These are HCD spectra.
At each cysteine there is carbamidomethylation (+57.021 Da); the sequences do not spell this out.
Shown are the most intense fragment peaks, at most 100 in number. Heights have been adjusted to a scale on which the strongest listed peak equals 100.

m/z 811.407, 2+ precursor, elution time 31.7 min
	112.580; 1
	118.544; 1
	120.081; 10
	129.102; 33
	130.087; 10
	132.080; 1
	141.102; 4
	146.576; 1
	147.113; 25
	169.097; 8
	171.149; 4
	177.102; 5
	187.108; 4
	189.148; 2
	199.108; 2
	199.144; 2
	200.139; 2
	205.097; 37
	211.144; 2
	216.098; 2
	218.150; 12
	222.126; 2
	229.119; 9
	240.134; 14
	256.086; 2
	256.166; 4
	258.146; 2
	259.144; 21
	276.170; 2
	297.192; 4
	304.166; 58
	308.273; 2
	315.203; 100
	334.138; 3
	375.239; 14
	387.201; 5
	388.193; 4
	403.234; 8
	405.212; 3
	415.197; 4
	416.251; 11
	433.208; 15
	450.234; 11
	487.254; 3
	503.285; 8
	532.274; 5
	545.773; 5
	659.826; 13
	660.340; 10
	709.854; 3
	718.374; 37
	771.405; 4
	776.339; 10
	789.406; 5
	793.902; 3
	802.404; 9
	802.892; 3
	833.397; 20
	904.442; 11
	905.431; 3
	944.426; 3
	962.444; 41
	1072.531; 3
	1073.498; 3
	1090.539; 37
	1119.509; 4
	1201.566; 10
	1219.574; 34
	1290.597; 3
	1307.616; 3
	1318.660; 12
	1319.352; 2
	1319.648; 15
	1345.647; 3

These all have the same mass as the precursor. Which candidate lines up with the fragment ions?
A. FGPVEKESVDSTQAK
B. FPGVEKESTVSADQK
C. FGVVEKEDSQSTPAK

The answer is C.

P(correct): 0.99
Peak identities: 315.203 -> y3, 304.166 -> b3, 962.444 -> y9, 205.097 -> b2, 1090.539 -> y10, 718.374 -> y7, 1219.574 -> y11, 129.102 -> y1-18, 147.113 -> y1, 833.397 -> y8, 375.239 -> a4, 240.134 -> EK-18 internal, 659.826 -> y12^2, 218.150 -> y2, 1318.660 -> y12, 904.442 -> b8, 416.251 -> y4, 1201.566 -> y11-18, 130.087 -> y1-17, 120.081 -> immonium F, 802.404 -> prec-18^2, 229.119 -> VE internal, 403.234 -> b4, 503.285 -> y5, 169.097 -> PA internal, 532.274 -> b5, 177.102 -> a2, 545.773 -> y10^2, 297.192 -> y3-18, 256.166 -> GVV internal, 171.149 -> VV-28 internal, 141.102 -> PA-28 internal, 771.405 -> b7-18, 1290.597 -> b12-17, 944.426 -> y9-18, 1072.531 -> y10-18, 1307.616 -> b12, 802.892 -> prec-17^2, 216.098 -> SQ internal, 200.139 -> y2-18, 258.146 -> EK internal, 199.144 -> VV internal, 276.170 -> a3, 199.108 -> TP internal